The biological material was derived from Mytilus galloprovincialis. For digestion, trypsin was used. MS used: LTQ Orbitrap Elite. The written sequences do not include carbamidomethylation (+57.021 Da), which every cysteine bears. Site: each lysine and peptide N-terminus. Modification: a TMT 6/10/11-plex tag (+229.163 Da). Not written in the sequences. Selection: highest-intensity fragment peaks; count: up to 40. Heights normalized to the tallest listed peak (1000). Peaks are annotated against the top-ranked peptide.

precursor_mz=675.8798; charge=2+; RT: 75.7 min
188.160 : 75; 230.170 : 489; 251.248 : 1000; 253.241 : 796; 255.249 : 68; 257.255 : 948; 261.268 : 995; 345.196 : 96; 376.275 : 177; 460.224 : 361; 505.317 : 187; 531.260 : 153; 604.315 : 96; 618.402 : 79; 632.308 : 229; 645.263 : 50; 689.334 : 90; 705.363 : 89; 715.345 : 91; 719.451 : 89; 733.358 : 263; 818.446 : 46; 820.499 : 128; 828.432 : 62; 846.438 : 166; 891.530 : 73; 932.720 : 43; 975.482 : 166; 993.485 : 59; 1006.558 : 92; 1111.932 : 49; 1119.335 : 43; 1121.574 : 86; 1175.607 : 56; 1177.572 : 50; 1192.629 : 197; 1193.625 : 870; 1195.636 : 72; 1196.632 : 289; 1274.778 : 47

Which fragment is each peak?
tag ion (230.170), b1 (345.196), y1 (376.275), b2 (460.224), y2 (505.317), b3 (531.260), a4 (604.315), y3 (618.402), b4 (632.308), a5 (705.363), b5-H2O (715.345), y4 (719.451), b5 (733.358), a6 (818.446), y5 (820.499), b6-H2O (828.432), b6 (846.438), y6 (891.530), b7 (975.482), y7 (1006.558)

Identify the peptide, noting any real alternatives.
DDATTIEK
Probability correct: 0.99

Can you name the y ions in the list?
y1, y2, y3, y4, y5, y6 and y7.

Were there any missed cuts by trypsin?
No, none.